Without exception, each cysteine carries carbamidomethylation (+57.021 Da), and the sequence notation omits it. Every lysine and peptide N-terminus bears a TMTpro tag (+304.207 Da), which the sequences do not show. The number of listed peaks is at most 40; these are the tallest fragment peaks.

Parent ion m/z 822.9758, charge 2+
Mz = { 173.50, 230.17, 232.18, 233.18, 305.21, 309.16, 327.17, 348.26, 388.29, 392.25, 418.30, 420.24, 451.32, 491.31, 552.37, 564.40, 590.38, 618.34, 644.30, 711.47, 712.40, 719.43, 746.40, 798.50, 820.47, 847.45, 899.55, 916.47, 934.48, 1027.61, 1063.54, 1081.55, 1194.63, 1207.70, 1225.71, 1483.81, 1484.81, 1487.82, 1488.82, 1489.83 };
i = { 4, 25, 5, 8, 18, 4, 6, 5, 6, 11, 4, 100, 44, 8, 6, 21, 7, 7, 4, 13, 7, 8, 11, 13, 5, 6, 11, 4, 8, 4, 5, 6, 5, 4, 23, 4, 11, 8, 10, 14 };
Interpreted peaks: cleaved tag = 305.21, b1 = 392.25, y1 = 451.32, b2 = 491.31, y2 = 552.37, b3 = 590.38, y3 = 712.40, b4 = 719.43, b5 = 820.47, b8 = 1194.63
Peptide: SVVETLCTK (99%)
PTMs: only the fixed ones; Elemental formula: C59[13C]14H127N13[15N]4O22S; Bonds covered: 8 of 8; Protein's organism: Rattus norvegicus; Neutral mass: 1643.937 Da; Order not shown by the fragments: none

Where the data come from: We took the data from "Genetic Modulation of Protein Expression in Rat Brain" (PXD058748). Sample from Rattus norvegicus. Protease for the digest: trypsin. The measurements used Orbitrap Fusion as the mass spectrometer and HCD for fragmentation.